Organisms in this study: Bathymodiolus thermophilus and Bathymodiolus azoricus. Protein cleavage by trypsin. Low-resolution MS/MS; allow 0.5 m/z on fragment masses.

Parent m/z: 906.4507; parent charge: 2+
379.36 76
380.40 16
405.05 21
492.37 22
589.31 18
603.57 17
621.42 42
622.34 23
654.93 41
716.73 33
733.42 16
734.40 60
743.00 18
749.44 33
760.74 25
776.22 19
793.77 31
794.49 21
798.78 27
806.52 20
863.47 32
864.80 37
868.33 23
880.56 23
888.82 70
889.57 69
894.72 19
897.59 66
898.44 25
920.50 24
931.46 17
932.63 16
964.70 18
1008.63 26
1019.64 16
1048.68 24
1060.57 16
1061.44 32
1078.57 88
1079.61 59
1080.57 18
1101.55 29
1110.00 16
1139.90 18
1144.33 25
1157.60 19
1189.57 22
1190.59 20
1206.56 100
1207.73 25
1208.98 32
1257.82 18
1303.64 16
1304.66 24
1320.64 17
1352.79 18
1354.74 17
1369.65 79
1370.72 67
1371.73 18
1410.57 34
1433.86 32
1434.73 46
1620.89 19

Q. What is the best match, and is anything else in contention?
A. LSEIYQNTNQELGFR
ID confidence: 0.99

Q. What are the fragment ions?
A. 1206.56 y10, 1078.57 y9, 1369.65 y11, 379.36 y3, 1370.72 y11 iso1, 897.59 precursor-18^2, 734.40 b6, 1079.61 y9 iso1, 621.42 y5, 749.44 y6, 1433.86 b12, 863.47 y7, 1207.73 y10 iso1, 622.34 y5 iso1, 492.37 y4, 1189.57 y10-17, 806.52 y13^2, 1190.59 y10-17 iso1, 589.31 b5-17, 931.46 b8-18, 1320.64 b11, 380.40 y3 iso1, 1060.57 y9-18, 1303.64 b11-17